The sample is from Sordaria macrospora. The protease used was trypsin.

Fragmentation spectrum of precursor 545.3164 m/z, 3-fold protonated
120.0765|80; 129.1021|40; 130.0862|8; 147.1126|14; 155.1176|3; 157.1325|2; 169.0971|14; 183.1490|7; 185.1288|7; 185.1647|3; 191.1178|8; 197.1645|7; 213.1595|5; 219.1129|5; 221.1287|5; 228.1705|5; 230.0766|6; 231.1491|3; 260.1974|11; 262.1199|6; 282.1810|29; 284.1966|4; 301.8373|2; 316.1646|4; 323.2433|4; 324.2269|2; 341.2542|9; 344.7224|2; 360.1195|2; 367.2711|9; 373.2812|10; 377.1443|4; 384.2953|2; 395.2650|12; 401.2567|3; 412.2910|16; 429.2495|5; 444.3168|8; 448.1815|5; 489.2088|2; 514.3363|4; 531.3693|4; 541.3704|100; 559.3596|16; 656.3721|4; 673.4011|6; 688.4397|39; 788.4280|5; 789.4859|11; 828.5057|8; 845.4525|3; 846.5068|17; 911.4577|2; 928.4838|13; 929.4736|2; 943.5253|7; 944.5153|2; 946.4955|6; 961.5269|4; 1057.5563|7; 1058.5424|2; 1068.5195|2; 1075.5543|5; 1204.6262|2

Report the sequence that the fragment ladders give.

The 3+ precursor at m/z 545.3164 corresponds to a neutral mass of 1632.927 Da.

Here is the y series, read from the C-terminus and starting from water plus a proton (19.018):
y1 147.1126: +128.0948 = K
y2 260.1974: +113.0848 = L/I
y3 373.2812: +113.0838 = L/I
y4 444.3168: +71.0356 = A
y5 541.3704: +97.0536 = P
y6 688.4397: +147.0693 = F
y7 789.4859: +101.0462 = T
y8 846.5068: +57.0209 = G
y9 961.5269: +115.0201 = D
From: last y ion; to: whole peptide (MH+); difference: 672.41 = residues not identified by this step

b series (read from the N-terminus; start 1.007, a proton):
b2 228.1705: +227.1632 = a gap that may be K + V (this step gives no order)
b3 341.2542: +113.0837 = L/I
b4 412.2910: +71.0368 = A
b5 559.3596: +147.0686 = F
b6 673.4011: +114.0415 = N
b7 788.4280: +115.0269 = D
b8 845.4525: +57.0245 = G
b9 946.4955: +101.0430 = T

These steps get as far as <gap 227.1632>LAFNDGTFPALLK, leaving the gaps open. Any L could be I.

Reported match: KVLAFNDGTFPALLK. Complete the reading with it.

227.1632: KV, 227.163 by calculation
Calculated mass 1632.924 Da; observed 1632.927 Da.

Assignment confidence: 99%
Fragment ions: [(147.11, "y1"), (260.20, "y2"), (373.28, "y3"), (444.32, "y4"), (541.37, "y5"), (688.44, "y6"), (344.72, "y6++"), (789.49, "y7"), (846.51, "y8"), (961.53, "y9"), (228.17, "b2"), (341.25, "b3"), (412.29, "b4"), (559.36, "b5"), (673.40, "b6"), (788.43, "b7"), (845.45, "b8"), (946.50, "b9"), (129.10, "y1-H2O"), (130.09, "y1-NH3"), (943.53, "y9-H2O"), (944.52, "y9-NH3"), (1057.56, "y10-H2O"), (1058.54, "y10-NH3"), (1204.63, "y11-H2O"), (323.24, "b3-H2O"), (324.23, "b3-NH3"), (395.27, "b4-NH3"), (656.37, "b6-NH3"), (928.48, "b9-H2O"), (929.47, "b9-NH3"), (1075.55, "b10-H2O"), (384.30, "a4"), (157.13, "int(LA-CO)"), (169.10, "int(PA)"), (185.13, "int(LA)"), (185.16, "int(VL-CO)"), (191.12, "int(AF-CO)"), (213.16, "int(VL)"), (219.11, "int(AF)"), (230.08, "int(ND)"), (262.12, "int(FN)"), (282.18, "int(PAL)"), (284.20, "int(VLA)"), (316.16, "int(FPA)"), (377.14, "int(FND)"), (429.25, "int(FPAL)"), (448.18, "int(AFND)")]